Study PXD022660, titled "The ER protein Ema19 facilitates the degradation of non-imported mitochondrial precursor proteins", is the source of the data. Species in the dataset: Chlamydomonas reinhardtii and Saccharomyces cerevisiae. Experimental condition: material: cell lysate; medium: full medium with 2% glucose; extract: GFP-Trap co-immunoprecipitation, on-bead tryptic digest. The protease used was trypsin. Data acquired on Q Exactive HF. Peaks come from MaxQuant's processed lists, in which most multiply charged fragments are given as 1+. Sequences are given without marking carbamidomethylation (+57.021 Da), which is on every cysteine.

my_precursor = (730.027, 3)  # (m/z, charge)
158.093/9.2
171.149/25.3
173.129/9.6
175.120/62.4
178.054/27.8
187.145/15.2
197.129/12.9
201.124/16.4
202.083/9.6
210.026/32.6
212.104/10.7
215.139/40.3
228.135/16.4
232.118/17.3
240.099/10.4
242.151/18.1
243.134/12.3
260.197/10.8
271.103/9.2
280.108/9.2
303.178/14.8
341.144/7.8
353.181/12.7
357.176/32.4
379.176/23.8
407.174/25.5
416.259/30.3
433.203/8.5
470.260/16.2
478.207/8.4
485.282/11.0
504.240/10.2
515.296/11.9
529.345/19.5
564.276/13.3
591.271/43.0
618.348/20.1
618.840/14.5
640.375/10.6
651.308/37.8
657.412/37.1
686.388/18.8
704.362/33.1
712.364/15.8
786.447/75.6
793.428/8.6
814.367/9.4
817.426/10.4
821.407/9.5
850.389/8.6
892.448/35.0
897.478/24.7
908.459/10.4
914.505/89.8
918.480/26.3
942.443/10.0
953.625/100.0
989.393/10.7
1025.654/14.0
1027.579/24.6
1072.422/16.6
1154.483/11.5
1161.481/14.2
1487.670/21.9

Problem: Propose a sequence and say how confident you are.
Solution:
1. NSNNNKDSDTALQEQILQR (prob. 0.99)

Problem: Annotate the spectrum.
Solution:
  158.093 y_1-NH3
  175.120 y_1
  202.083 b_2
  303.178 y_2
  416.259 y_3
  529.345 y_4
  640.375 y_5-NH3
  657.412 y_5
  786.447 y_6
  897.478 y_7-NH3
  914.505 y_7
  989.393 b_9
  1027.579 y_8
  1072.422 b_10-H2O
  1161.481 b_11